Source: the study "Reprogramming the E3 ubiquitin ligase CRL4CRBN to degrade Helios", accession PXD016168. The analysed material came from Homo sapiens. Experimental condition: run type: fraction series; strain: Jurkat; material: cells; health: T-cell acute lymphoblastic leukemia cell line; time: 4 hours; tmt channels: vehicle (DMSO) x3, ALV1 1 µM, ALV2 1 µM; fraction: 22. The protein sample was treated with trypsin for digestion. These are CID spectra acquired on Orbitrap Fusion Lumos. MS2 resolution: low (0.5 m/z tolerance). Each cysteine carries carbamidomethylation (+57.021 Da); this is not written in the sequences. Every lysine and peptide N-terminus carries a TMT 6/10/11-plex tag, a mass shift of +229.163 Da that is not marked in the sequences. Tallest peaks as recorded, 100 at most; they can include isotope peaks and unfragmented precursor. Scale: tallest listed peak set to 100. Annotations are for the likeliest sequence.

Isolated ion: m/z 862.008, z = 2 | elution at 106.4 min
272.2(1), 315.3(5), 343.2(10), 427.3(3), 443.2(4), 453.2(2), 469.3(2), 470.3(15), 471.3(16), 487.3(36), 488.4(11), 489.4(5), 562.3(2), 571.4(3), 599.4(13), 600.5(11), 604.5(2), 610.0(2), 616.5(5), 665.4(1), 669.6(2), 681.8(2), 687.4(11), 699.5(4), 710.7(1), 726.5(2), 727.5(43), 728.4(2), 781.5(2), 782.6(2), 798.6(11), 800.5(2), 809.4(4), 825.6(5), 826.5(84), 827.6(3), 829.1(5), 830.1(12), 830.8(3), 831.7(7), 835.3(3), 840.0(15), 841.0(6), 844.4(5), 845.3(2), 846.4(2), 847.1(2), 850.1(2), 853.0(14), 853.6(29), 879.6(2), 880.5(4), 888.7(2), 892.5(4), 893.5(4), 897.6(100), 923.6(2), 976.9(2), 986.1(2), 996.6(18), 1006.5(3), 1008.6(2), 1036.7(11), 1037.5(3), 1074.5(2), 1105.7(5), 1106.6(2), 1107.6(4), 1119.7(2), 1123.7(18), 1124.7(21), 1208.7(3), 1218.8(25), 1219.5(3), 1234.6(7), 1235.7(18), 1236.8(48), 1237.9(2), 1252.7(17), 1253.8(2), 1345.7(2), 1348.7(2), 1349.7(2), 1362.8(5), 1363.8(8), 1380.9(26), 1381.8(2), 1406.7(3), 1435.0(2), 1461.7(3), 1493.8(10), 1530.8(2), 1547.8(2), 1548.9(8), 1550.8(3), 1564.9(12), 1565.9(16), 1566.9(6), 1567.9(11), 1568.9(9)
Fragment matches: [(897.6, "y8"), (826.5, "b5"), (1236.8, "b9"), (727.5, "b4"), (487.3, "y4"), (1380.9, "y12"), (1218.8, "b9-H2O"), (1124.7, "y10"), (1123.7, "b8"), (1235.7, "y11-NH3"), (996.6, "y9"), (1252.7, "y11"), (471.3, "b2"), (470.3, "y4-NH3"), (853.0, "prec-H2O^2"), (599.4, "b3"), (798.6, "a5"), (1036.7, "b7"), (687.4, "y6"), (488.4, "y4 13C"), (343.2, "b1"), (1548.9, "b12"), (1363.8, "y12-NH3"), (1234.6, "y11-H2O"), (315.3, "a1"), (1362.8, "y12-H2O"), (1105.7, "b8-H2O"), (1107.6, "y10-NH3"), (699.5, "a4"), (880.5, "y8-NH3"), (809.4, "b5-NH3"), (827.6, "b5 13C"), (571.4, "a3"), (1037.5, "b7 13C"), (800.5, "y7"), (1237.9, "b9 13C"), (782.6, "y7-H2O"), (879.6, "y8-H2O"), (728.4, "b4 13C"), (1253.8, "y11 13C"), (1381.8, "y12 13C"), (923.6, "b6")]
Candidate sequences:
- LQQQVPLSIPTNR | 99%
Calculated monoisotopic mass: 1721.9991 Da
Share of listed intensity explained: 71%
Cleavages seen: 10 of 12
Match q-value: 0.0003
Source protein: Mitogen-activated protein kinase kinase kinase kinase 2 (MAP4K2, Q12851)
Residues: 564-576
Precursor neutral mass: 1722.001 Da